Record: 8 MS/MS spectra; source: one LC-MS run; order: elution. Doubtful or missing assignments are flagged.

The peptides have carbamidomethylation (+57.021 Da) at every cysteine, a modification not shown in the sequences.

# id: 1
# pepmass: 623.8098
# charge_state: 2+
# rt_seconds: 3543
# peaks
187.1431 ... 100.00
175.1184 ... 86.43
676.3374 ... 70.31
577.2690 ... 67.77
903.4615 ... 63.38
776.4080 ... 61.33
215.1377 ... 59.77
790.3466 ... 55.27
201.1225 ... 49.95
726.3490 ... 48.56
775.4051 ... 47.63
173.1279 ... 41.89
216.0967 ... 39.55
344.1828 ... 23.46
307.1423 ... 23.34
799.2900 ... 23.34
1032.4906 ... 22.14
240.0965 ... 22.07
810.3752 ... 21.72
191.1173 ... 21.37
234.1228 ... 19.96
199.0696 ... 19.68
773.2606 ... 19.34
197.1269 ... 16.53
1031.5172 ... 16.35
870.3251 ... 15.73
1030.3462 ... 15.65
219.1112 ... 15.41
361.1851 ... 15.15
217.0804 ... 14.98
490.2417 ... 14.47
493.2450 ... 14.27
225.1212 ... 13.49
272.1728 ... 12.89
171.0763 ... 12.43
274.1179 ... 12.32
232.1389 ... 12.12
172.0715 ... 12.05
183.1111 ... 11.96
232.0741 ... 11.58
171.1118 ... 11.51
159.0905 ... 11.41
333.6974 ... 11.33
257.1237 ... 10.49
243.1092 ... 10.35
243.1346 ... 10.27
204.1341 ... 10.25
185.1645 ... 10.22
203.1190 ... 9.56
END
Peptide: TNQQVVAW[Oxidation]ER (0.55)
Measured neutral mass: 1245.605 Da
Assignments: 175.1184: y1+; 577.2690: y4+; 676.3374: y5+; 775.4051: y6+; 903.4615: y7+; 1031.5172: y8+; 216.0967: b2+; 199.0696: b2-NH3+; 159.0905: immonium W

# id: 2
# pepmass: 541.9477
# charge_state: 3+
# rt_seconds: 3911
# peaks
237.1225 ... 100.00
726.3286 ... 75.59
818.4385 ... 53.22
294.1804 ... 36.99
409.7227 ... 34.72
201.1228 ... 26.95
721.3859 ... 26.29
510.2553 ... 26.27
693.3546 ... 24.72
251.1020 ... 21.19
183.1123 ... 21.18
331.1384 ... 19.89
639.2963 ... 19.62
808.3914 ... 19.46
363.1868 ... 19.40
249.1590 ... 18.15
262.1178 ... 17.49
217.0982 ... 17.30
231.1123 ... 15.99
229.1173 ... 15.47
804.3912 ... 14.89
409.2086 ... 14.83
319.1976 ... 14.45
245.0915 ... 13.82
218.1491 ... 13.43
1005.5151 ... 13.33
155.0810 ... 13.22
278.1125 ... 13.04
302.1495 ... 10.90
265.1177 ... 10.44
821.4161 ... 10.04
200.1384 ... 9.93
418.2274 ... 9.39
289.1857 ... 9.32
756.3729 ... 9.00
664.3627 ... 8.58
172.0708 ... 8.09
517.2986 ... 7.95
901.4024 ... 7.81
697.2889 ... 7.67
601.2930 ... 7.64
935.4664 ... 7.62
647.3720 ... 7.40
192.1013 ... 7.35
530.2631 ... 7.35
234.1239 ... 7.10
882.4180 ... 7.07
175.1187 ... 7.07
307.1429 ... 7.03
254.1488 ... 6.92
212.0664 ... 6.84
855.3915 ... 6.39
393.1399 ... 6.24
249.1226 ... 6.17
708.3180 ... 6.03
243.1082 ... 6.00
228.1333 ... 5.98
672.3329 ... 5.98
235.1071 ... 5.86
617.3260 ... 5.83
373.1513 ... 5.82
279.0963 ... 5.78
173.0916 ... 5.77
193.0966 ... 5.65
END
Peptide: LDYNIN[Deamidated]DKNTLTAK (0.55)
Measured neutral mass: 1622.821 Da
Assignments: 218.1491: y2+; 319.1976: y3+; 647.3720: y6+; 1005.5151: y9+; 229.1173: b2+; 200.1384: y2-H2O+; 601.2930: b5-H2O+; 201.1228: a2+

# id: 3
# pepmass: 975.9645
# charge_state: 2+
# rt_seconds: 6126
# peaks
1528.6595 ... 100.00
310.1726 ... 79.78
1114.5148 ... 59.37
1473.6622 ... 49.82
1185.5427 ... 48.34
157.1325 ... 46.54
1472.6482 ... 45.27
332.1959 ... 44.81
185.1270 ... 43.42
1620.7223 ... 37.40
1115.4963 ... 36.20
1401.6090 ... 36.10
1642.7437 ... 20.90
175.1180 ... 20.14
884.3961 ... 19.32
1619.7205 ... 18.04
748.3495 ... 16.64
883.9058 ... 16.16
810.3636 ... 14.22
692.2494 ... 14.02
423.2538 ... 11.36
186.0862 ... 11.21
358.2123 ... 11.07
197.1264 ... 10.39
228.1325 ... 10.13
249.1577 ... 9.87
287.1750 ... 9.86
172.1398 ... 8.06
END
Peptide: AIFFASEAPGGQGGTDIYK with a sodium ion in place of a proton (+21.982 Da); the site is not settled (0.40)
Measured neutral mass: 1949.914 Da
Assignments: 310.1726: y2+; 423.2538: y3+; 1114.5148: y11+; 1185.5427: y12+; 1401.6090: y14+; 1472.6482: y15+; 1619.7205: y16+; 810.3636: y16++; 883.9058: y17++; 185.1270: b2+; 332.1959: b3+; 1528.6595: b16+; 748.3495: b7-H2O+; 157.1325: a2+; 186.0862: int(GQ); 1473.6622: y15+ 13C

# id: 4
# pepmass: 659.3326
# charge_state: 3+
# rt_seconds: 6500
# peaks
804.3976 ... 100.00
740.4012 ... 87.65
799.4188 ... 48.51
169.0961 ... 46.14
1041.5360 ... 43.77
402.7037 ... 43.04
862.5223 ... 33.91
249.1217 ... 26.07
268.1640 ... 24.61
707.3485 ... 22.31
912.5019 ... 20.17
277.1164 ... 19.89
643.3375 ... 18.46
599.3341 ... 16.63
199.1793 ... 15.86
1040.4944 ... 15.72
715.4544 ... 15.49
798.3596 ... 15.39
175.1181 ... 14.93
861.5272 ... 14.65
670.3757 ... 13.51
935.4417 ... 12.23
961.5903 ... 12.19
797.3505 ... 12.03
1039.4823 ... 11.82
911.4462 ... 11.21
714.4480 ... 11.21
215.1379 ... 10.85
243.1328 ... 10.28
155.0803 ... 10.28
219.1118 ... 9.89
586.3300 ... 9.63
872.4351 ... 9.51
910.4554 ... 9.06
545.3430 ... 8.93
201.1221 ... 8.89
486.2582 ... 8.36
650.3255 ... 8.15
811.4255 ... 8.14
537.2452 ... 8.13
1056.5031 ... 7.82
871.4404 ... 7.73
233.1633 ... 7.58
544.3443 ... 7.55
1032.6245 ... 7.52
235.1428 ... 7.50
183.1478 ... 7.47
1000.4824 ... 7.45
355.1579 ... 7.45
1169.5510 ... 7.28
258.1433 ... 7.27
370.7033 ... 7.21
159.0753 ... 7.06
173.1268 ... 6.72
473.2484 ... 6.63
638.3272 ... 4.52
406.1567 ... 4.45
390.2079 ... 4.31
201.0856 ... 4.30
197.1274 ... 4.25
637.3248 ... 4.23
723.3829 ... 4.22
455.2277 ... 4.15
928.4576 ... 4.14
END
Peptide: KELDIAEVE[Methyl]MPGLM[Oxidation]NTR (0.40) or KELDIAE[Methyl]VEMPGLM[Oxidation]NTR (0.20)
Too few site-determining ions to place the modification firmly.
Measured neutral mass: 1974.976 Da
Assignments (best match): 175.1181: y1+; 390.2079: y3+; 537.2452: y4+; 650.3255: y5+; 707.3485: y6+; 804.3976: y7+; 402.7037: y7++; 935.4417: y8+; 258.1433: b2+; 486.2582: b4+; 599.3341: b5+; 670.3757: b6+; 799.4188: b7+; 1041.5360: b9+; 473.2484: y4-CH4SO+; 586.3300: y5-CH4SO+; 740.4012: y7-CH4SO+; 370.7033: y7-CH4SO++; 871.4404: y8-CH4SO+; 268.1640: int(PGL)

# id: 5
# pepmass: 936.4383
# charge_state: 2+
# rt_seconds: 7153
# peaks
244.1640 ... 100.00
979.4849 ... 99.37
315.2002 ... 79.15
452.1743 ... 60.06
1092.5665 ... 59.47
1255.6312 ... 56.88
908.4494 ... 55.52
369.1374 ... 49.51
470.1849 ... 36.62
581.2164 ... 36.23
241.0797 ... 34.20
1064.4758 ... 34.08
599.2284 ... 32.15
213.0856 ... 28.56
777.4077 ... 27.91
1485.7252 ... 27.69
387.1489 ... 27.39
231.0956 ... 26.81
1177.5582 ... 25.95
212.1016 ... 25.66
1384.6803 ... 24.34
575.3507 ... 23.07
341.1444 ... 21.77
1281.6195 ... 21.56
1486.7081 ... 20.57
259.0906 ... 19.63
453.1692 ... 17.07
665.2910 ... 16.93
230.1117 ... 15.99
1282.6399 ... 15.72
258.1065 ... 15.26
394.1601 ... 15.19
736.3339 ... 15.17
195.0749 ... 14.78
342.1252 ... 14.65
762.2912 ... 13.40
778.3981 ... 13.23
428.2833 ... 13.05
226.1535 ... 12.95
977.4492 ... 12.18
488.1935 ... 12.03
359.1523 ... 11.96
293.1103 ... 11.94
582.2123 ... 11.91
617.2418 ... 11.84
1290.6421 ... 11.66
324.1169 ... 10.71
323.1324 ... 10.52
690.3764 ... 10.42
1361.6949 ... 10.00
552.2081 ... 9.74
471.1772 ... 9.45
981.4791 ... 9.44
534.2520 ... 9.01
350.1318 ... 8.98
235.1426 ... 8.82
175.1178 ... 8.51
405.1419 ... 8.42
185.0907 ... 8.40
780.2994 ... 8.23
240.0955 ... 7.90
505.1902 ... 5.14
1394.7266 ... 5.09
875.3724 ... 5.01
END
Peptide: no reliable match
Measured neutral mass: 1870.862 Da

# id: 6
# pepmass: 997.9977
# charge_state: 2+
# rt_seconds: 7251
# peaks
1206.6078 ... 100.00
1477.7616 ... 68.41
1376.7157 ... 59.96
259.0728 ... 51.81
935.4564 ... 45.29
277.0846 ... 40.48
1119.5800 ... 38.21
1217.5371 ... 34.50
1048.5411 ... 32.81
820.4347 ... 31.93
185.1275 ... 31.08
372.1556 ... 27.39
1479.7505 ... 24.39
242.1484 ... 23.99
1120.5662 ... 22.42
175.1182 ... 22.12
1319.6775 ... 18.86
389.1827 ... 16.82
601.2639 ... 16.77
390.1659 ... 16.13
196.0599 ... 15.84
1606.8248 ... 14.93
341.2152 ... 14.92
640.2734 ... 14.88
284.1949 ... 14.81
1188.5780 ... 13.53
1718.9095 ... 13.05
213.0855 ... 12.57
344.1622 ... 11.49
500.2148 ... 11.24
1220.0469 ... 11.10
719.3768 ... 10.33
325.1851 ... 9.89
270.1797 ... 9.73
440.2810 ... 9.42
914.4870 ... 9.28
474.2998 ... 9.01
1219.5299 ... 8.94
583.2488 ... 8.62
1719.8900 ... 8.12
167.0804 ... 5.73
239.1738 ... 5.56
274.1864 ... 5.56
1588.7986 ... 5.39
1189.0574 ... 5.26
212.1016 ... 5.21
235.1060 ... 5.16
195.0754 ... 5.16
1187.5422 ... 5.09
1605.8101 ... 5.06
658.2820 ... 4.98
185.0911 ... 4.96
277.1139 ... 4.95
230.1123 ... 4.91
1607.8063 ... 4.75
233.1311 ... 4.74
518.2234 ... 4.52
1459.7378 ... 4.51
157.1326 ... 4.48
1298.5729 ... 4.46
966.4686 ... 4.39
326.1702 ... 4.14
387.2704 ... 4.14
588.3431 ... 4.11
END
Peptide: EM[Oxidation]IQTGISTIDVMNSIAR (0.90)
Bonds covered: 8 of 17; Measured neutral mass: 1993.981 Da; Cleavage: one end was not made by the enzyme
Assignments: 175.1182: y1+; 1119.5800: y10+; 1206.6078: y11+; 1319.6775: y12+; 1376.7157: y13+; 1477.7616: y14+; 1605.8101: y15+; 1718.9095: y16+; 277.0846: b2+; 390.1659: b3+; 518.2234: b4+; 1459.7378: y14-H2O+; 1588.7986: y15-NH3+; 213.0855: b2-CH4SO+; 259.0728: b2-H2O+; 326.1702: b3-CH4SO+; 372.1556: b3-H2O+; 500.2148: b4-H2O+; 601.2639: b5-H2O+; 658.2820: b6-H2O+; 1187.5422: b11-H2O+; 157.1326: int(IA-CO); 185.1275: int(IA); 212.1016: int(QT-H2O); 230.1123: int(QT); 242.1484: int(IQ); 389.1827: int(M[Oxidation]IQ)

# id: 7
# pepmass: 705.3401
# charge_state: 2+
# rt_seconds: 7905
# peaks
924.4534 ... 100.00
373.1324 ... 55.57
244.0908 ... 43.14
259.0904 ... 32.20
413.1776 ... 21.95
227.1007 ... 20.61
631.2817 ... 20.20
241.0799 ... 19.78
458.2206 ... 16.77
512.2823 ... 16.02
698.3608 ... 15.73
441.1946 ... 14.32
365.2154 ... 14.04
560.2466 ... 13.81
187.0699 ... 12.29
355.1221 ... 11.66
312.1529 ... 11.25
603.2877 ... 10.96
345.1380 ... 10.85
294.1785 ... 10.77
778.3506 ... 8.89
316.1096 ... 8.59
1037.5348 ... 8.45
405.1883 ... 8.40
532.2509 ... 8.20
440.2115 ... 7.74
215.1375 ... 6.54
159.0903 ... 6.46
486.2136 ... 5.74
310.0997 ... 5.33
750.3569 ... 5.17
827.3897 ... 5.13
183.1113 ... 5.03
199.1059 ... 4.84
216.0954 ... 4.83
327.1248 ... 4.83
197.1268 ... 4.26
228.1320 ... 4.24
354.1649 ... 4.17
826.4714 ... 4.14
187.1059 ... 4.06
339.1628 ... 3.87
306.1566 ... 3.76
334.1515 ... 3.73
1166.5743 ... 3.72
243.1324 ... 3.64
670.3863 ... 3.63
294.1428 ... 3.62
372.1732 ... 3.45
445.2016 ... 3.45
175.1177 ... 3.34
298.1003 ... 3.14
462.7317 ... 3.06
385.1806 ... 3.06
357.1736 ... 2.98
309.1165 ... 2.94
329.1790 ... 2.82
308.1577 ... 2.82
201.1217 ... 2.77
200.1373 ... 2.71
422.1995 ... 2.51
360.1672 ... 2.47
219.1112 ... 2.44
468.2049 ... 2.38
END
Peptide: unassigned
Measured neutral mass: 1408.666 Da

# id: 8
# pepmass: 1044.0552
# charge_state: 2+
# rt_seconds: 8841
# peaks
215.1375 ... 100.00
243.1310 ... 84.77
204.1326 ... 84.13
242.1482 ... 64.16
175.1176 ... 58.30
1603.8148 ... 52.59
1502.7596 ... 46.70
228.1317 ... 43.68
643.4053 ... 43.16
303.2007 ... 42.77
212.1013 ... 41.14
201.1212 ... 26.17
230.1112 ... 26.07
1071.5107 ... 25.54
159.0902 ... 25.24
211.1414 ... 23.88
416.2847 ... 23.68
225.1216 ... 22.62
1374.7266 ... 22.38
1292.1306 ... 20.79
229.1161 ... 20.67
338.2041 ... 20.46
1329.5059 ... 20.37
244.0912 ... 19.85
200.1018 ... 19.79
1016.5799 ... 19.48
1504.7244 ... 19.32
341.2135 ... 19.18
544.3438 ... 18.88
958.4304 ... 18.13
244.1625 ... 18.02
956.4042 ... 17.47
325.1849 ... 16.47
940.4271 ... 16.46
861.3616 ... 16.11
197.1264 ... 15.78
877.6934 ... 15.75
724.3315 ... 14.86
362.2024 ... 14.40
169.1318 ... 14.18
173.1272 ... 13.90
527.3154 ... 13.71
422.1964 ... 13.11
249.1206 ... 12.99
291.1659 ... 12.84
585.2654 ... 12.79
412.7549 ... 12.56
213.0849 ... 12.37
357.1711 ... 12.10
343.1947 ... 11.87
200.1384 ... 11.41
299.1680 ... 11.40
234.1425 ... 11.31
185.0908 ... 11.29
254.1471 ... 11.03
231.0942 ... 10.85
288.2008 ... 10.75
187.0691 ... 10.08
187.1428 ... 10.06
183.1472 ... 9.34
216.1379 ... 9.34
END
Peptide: E[Methyl]VLQTEEDLMEIVQLVGK (0.90)
Bonds covered: 10 of 17; Measured neutral mass: 2086.096 Da
Assignments: 204.1326: y2+; 303.2007: y3+; 416.2847: y4+; 544.3438: y5+; 643.4053: y6+; 1016.5799: y9+; 1502.7596: y13+; 1603.8148: y14+; 243.1310: b2+; 958.4304: b8+; 1071.5107: b9+; 527.3154: y5-NH3+; 225.1216: b2-H2O+; 338.2041: b3-H2O+; 940.4271: b8-H2O+; 215.1375: a2+; 200.1384: int(VQ-CO); 201.1212: int(DL-CO); 212.1013: int(QT-H2O); 213.0849: int(TE-H2O); 228.1317: int(VQ); 229.1161: int(DL); 230.1112: int(QT); 231.0942: int(TE); 242.1482: int(LQ); 325.1849: int(LQT-H2O); 341.2135: int(VLQ); 343.1947: int(LQT)

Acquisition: Protein digestion was performed with trypsin. The data come from Q Exactive.